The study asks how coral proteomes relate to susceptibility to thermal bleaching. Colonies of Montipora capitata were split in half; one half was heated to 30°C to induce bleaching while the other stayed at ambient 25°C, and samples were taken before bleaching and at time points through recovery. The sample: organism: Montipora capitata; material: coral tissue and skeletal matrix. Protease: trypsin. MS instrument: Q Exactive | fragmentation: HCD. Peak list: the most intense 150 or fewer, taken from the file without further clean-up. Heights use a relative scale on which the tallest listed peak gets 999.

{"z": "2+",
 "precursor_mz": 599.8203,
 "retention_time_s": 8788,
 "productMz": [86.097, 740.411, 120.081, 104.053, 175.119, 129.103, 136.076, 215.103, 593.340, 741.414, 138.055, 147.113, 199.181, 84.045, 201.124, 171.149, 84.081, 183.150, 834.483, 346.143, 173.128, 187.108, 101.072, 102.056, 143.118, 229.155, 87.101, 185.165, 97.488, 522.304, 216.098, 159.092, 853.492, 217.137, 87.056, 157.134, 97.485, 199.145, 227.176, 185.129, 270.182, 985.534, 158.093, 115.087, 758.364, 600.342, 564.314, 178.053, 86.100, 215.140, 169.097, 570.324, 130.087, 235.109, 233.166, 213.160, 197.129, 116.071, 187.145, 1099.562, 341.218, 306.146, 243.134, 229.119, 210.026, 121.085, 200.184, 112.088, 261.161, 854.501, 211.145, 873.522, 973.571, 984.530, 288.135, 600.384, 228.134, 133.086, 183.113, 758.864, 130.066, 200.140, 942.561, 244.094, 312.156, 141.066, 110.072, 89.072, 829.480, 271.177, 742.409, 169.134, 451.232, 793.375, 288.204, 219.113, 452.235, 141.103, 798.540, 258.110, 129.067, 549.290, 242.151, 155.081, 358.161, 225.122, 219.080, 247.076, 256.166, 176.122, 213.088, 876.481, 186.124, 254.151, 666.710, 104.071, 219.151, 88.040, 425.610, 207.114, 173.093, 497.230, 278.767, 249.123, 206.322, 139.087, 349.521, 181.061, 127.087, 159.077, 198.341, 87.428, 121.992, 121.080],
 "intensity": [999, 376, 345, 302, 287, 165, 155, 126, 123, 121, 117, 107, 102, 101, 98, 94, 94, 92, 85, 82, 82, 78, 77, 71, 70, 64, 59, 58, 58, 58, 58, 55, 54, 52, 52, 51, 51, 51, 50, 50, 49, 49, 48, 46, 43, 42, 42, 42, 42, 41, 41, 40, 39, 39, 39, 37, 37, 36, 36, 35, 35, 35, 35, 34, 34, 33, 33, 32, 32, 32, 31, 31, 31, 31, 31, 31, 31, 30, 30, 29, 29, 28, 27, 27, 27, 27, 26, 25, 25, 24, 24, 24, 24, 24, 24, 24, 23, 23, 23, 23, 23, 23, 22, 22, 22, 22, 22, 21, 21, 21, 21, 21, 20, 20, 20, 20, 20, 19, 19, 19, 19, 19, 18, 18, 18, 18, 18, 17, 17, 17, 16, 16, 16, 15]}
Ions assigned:
y1 +R: 175.12
y2 +I: 288.20
y4 +SF: 522.30
y5 +A: 593.34
y6 +F: 740.41
y7 +I: 853.49
y8 +M: 984.53
y9 +D: 1099.56
b2 +VD: 215.10
b3 +M: 346.14
y1-NH3: 158.09
y2-NH3: 271.18
a2: 187.11
internal AS-H2O: 141.07
internal AS: 159.08
internal SF-CO: 207.11
internal DM-CO: 219.08
internal FA: 219.11
internal IF-CO: 233.17
internal SF: 235.11
internal DM: 247.08
internal IF: 261.16
internal FAS-H2O: 288.14
internal FAS: 306.15
immonium L/I: 86.10
immonium D: 88.04
immonium M: 104.05
immonium R-NH3: 112.09
immonium F: 120.08
immonium L/I M+1: 87.10
immonium F M+1: 121.09
y1 M+1: 176.12
y6 M+1: 741.41
y7 M+1: 854.50
ID: VDMIFASFIR
Match probability: 99%
Modified residues: none; Error: +3.7 ppm; Intensity explained: 46%; Bonds covered: 8 of 9; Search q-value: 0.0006